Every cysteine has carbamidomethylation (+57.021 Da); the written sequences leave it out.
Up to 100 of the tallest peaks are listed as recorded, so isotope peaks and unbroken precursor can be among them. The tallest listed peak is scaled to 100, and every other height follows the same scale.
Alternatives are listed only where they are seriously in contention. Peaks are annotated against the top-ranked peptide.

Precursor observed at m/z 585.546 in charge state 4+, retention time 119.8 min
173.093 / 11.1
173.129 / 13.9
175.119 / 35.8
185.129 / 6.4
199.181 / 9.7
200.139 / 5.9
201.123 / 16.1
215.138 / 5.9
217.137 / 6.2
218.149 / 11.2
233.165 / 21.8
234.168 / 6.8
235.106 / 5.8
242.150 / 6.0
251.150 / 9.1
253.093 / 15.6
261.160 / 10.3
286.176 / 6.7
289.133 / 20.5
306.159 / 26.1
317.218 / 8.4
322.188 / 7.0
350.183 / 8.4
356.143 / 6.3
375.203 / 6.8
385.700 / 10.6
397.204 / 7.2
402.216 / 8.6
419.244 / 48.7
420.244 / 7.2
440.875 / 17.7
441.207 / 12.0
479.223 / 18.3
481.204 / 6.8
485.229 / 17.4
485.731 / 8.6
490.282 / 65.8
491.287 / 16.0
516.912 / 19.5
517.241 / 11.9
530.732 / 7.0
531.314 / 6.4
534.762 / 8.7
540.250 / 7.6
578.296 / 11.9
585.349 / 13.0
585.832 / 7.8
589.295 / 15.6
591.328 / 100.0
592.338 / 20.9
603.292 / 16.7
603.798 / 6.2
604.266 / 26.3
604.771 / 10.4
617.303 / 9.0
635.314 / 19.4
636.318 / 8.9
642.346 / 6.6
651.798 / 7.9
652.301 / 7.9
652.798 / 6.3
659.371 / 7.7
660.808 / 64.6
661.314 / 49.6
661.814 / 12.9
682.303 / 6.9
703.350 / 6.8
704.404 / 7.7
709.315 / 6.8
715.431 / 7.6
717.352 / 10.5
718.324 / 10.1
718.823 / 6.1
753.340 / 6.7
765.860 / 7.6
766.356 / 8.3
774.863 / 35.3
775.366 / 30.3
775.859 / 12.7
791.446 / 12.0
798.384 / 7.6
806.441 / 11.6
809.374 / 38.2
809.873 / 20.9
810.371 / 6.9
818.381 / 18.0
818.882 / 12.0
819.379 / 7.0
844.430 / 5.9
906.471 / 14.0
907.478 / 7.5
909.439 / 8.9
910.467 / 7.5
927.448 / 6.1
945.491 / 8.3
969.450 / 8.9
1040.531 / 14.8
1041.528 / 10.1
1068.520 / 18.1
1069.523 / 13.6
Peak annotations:
int(TA): 173.093
int(SL-CO): 173.129
y1: 175.119
int(AL): 185.129
int(SL): 201.123
int(LT): 215.138
a2: 233.165
a2 M+1: 234.168
int(DH): 253.093
b2: 261.160
int(LTA): 286.176
y2-NH3: 289.133
y2: 306.159
y3-NH3: 402.216
y3: 419.244
y3 M+1: 420.244
b11^3+: 440.875
b11^3+ M+1: 441.207
int(HDLD): 481.204
b8^2+: 485.229
b8^2+ M+1: 485.731
y4: 490.282
y4 M+1: 491.287
b13^3+: 516.912
b9^2+: 534.762
y5: 591.328
b10^2+: 603.292
b10^2+ M+1: 603.798
b16^3+: 617.303
b11-H2O^2+: 651.798
b11-H2O^2+ M+1: 652.301
b11-H2O^2+ M+2: 652.798
b11^2+: 660.808
b11^2+ M+1: 661.314
b11^2+ M+2: 661.814
y6: 704.404
b12^2+: 717.352
b13-H2O^2+: 765.860
b13-NH3^2+: 766.356
b13^2+: 774.863
b13^2+ M+1: 775.366
y7: 791.446
b6: 798.384
b14-H2O^2+: 809.374
b14-H2O^2+ M+1: 809.873
b14-H2O^2+ M+2: 810.371
b14^2+: 818.381
b14^2+ M+1: 818.882
b14^2+ M+2: 819.379
y8: 906.471
y8 M+1: 907.478
b8: 969.450
a9: 1040.531
a9 M+1: 1041.528
b9: 1068.520
b9 M+1: 1069.523
Leading candidate: IFERDHGNVHDLDSLTALMR
Probability correct: 99%
Modifications: none
Formula: C100H159N31O32S
Calculated mass: 2338.1488 Da
Explained intensity: 71%
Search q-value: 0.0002
Organism: Caenorhabditis elegans

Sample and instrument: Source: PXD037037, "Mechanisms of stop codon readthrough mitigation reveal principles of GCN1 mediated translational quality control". Organisms in this study: Caenorhabditis elegans and Homo sapiens. Digested with trypsin. The mass spectrometer used was Q Exactive HF, with HCD as the fragmentation method.